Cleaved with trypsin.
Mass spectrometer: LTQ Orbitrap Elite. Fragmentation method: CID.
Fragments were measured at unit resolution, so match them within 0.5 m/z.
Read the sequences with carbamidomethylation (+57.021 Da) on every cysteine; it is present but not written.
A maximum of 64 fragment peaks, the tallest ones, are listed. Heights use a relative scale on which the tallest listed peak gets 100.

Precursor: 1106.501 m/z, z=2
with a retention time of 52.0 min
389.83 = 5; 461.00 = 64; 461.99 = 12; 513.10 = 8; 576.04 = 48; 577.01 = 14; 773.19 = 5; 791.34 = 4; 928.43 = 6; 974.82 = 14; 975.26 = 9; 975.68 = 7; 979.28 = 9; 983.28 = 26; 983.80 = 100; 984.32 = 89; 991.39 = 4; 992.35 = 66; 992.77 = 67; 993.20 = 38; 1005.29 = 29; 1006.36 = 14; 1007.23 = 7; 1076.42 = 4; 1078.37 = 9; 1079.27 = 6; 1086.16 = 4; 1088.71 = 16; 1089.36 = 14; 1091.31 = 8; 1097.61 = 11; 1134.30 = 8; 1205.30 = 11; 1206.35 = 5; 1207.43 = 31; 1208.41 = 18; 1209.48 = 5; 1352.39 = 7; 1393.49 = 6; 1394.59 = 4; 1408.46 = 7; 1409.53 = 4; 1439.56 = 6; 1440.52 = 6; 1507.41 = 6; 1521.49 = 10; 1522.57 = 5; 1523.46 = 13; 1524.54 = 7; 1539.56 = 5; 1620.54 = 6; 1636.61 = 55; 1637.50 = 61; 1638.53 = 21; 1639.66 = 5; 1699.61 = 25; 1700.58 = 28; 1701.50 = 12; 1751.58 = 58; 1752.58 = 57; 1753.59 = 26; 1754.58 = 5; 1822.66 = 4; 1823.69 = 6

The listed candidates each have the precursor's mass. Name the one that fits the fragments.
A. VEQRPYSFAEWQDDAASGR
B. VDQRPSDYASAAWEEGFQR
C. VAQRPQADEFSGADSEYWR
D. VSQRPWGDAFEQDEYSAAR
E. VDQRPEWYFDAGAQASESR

A, VEQRPYSFAEWQDDAASGR.

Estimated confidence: secure
Labelled peaks:
  461.00 y5
  461.99 y5 isotope
  513.10 b4
  576.04 y6
  577.01 y6 isotope
  773.19 b6
  928.43 y16²⁺
  979.28 a8
  983.28 y17-H2O²⁺
  992.77 y17²⁺
  1005.29 y9
  1006.36 y9 isotope
  1078.37 b9
  1079.27 b9 isotope
  1097.61 precursor-H2O²⁺
  1134.30 y10
  1205.30 y11
  1206.35 y11 isotope
  1207.43 b10
  1208.41 b10 isotope
  1352.39 y12
  1393.49 b11
  1394.59 b11 isotope
  1439.56 y13
  1440.52 y13 isotope
  1521.49 b12
  1522.57 b12 isotope
  1636.61 b13
  1637.50 b13 isotope
  1699.61 y15
  1700.58 y15 isotope
  1751.58 b14
  1752.58 b14 isotope
  1822.66 b15
  1823.69 b15 isotope